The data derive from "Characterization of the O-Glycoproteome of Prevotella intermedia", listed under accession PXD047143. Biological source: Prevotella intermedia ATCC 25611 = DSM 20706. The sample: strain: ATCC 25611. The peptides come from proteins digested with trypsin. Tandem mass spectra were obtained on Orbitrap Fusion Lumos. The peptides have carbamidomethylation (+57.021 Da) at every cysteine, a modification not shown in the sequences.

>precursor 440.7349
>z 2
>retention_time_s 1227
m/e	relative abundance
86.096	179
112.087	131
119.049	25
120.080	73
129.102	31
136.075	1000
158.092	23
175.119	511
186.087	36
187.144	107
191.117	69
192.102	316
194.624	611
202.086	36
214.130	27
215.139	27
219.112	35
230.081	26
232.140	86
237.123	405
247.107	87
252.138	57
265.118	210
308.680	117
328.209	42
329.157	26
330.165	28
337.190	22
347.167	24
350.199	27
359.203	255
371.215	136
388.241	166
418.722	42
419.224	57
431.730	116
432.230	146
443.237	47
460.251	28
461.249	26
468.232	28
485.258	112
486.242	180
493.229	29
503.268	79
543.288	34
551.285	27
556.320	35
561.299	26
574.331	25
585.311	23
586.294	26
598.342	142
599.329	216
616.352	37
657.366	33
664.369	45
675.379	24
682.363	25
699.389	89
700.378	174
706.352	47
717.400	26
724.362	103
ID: YTIDGRR - near certain
Modifications: none; Monoisotopic mass: 879.4563 Da; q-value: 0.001
Fragment ions:
86.096: immonium L/I
112.087: immonium R-NH3
136.075: immonium Y
158.092: y1-NH3
175.119: y1
187.144: internal TI-CO
214.130: internal GR
215.139: internal TI
237.123: a2
247.107: b2-H2O
252.138: y4(2+)
265.118: b2
308.680: y5(2+)
329.157: internal DGR
330.165: internal TID
350.199: y6-H2O(2+)
359.203: y6(2+)
371.215: y3-NH3
388.241: y3
431.730: precursor-H2O(2+)
485.258: y4-H2O
486.242: y4-NH3
493.229: b4
503.268: y4
598.342: y5-H2O
599.329: y5-NH3
616.352: y5
699.389: y6-H2O
700.378: y6-NH3
706.352: b6
717.400: y6